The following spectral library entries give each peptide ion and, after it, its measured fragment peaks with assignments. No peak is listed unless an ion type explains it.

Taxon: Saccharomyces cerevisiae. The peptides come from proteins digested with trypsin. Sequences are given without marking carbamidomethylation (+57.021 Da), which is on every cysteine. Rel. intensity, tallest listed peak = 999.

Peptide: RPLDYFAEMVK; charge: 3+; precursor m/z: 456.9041
120.08	721	F immonium
129.10	66	y1-H2O
130.09	60	y1-NH3
136.08	464	Y immonium
147.11	153	y1
173.09	36	int AE-CO
191.12	33	int FA-CO
201.09	130	int AE
203.12	45	int MV-CO
219.11	31	int FA
228.17	15	y2-H2O
231.11	25	int MV
246.18	114	y2
254.16	100	b2
261.09	48	int EM
283.14	28	int YF-CO
311.14	18	int YF
332.13	145	int AEM
348.15	69	int FAE
367.25	72	b3
377.22	119	y3
423.22	28	b7-H2O(2+)
431.20	20	int AEMV
464.26	19	b4-H2O
465.24	68	b4-NH3
479.20	28	int FAEM
482.27	999	b4
488.25	47	y4-H2O
506.26	155	y4
577.30	408	y5
617.34	74	a5
627.33	30	b5-H2O
645.34	457	b5
724.37	101	y6
764.41	62	a6
792.40	106	b6
992.49	31	b8
Probability: 0.99

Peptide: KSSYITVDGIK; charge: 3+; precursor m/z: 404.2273
129.10	999	y1-H2O
130.09	349	y1-NH3
136.08	523	Y immonium
143.08	166	b3-H2O(2+)
147.11	949	y1
159.11	436	y3(2+)
198.12	160	b2-H2O
216.13	219	b2
317.22	660	y3
432.25	924	y4
438.24	231	a4
448.22	203	b4-H2O
466.23	751	b4
531.31	522	y5
551.32	224	a5
579.32	130	b5
632.36	797	y6
Probability: 0.99

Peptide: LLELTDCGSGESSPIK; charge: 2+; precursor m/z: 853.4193
147.11	118	y1
183.15	103	int PI-CO
187.14	39	int LT-CO
197.13	65	int LT-H2O
199.18	999	a2
211.14	95	int PI
215.14	272	int LT
217.08	26	int TD
225.12	62	int LE-H2O
227.18	860	b2
243.13	265	int LE
260.20	62	y2
298.18	38	int SPI
326.17	98	int ELT-H2O
328.22	29	a3
338.21	44	b3-H2O
344.18	40	int ELT
356.22	506	b3
357.25	410	y3
377.12	50	int TDC
441.31	37	a4
444.28	201	y4
457.27	41	int LELT
469.30	46	b4
531.31	231	y5
660.35	86	y6
717.38	181	y7
786.40	32	y8-H2O
804.41	178	y8
861.43	415	y9
1004.43	47	y10-NH3
1021.46	523	y10
1136.49	542	y11
1219.52	83	y12-H2O
1237.53	658	y12
1350.62	363	y13
1461.66	109	y14-H2O
1479.67	206	y14
Probability: 0.99